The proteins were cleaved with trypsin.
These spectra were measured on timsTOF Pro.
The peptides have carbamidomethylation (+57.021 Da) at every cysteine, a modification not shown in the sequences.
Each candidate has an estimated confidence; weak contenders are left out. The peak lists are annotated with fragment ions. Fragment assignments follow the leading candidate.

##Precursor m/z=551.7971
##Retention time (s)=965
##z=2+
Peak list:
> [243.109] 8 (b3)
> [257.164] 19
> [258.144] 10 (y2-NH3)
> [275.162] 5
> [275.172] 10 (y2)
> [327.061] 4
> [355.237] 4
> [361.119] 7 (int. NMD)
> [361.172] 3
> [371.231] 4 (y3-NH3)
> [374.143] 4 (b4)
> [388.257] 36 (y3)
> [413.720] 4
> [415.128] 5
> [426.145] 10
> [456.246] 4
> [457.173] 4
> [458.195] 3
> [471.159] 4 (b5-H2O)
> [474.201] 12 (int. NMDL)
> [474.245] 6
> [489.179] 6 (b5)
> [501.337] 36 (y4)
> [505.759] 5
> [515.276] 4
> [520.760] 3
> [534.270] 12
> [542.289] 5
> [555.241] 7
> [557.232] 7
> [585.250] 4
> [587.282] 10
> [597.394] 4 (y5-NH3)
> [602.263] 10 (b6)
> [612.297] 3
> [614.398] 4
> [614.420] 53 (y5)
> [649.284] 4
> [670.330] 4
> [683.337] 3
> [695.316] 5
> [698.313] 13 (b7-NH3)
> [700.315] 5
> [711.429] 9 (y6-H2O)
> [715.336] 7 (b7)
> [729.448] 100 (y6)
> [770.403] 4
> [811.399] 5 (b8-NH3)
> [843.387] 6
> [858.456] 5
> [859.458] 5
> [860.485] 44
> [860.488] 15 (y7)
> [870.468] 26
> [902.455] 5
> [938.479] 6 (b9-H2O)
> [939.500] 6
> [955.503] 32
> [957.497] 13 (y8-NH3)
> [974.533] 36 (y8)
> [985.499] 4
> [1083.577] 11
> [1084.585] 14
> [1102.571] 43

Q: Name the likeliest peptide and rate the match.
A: GANMDLIIQK, very high